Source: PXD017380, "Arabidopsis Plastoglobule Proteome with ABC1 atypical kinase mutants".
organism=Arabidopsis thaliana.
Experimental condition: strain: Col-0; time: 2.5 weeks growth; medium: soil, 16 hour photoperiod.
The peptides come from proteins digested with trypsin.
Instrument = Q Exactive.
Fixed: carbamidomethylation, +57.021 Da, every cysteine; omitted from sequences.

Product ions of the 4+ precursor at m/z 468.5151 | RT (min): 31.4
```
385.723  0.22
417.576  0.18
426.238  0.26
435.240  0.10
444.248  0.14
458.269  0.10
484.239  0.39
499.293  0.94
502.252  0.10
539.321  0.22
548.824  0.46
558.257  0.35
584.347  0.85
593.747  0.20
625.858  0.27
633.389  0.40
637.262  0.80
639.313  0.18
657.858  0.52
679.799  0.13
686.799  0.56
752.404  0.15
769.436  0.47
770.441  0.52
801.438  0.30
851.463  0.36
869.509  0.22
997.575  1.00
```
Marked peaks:
- y9, 997.575
- y9++, 499.293
- y11++, 584.347
- y6, 770.441
- y12++, 657.858
- y15-CH4SO++, 769.436
- y10++, 548.824
- y5, 633.389
- y15++, 801.438
- y12-CH4SO++, 625.858
- b5-H2O, 426.238
- y7, 869.509
- y6++, 385.723
- b6-H2O, 539.321
- b5, 444.248
Best hit: VAVSSLM[Oxidation]AVGAVHHHLVK [near certain]
Chemical formula: C83H139N25O22S; Calculated monoisotopic mass: 1870.0247 Da; Precursor error: +3.5 ppm; Explained intensity: 65%; Stretches of unproven order: V1-V3, G10-A11, H14-K18